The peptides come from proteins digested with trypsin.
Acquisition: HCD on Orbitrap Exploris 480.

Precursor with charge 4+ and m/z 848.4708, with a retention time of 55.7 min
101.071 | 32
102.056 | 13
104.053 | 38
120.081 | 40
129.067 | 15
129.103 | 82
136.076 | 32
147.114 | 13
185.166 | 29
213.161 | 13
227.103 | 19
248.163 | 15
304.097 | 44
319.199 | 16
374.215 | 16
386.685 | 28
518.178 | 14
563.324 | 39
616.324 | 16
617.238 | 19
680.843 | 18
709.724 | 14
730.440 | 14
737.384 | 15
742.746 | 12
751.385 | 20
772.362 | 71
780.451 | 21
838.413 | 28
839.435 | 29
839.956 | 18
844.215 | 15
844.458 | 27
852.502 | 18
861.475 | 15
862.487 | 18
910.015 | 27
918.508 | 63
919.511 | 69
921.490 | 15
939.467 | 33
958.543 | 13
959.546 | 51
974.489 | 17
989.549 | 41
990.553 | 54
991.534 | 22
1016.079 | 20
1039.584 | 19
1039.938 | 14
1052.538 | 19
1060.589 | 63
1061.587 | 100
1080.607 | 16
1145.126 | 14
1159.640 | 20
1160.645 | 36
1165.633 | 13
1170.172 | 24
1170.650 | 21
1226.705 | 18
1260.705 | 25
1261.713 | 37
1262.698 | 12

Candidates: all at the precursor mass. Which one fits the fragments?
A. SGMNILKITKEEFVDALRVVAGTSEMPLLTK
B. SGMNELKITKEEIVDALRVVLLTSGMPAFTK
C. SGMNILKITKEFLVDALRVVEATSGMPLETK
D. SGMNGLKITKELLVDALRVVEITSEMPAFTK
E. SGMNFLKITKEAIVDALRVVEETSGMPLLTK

Which one? B, SGMNELKITKEEIVDALRVVLLTSGMPAFTK. Matched b and y fragment ions: 5 for A, 23 for B, 4 for C, 3 for D and 3 for E.

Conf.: 0.99
Fragment assignments: 102.056 imm E, 104.053 imm M, 120.081 imm F, 129.103 y1-H2O, 147.114 y1, 248.163 y2, 563.324 y5, 616.324 b11^2+, 680.843 b12^2+, 709.724 b19^3+, 737.384 b13^2+, 742.746 b20^3+, 751.385 y7, 780.451 b21^3+, 838.413 y8, 844.215 parent-NH3^4+, 852.502 y16^2+, 910.015 y17^2+, 939.467 y9, 959.546 y18^2+, 974.489 b9, 1016.079 y19^2+, 1052.538 y10, 1080.607 y20^2+, 1145.126 y21^2+, 1165.633 y11, 1170.172 b21^2+, 1226.705 b22^2+
Apparently also in the isolation window: DMGMTVAAGMAIQVTAK, charge 2, m/z 847.92; its peaks: 304.097 b3, 319.199 y3, 918.508 y9, 989.549 y10, 1060.589 y11, 1260.705 y13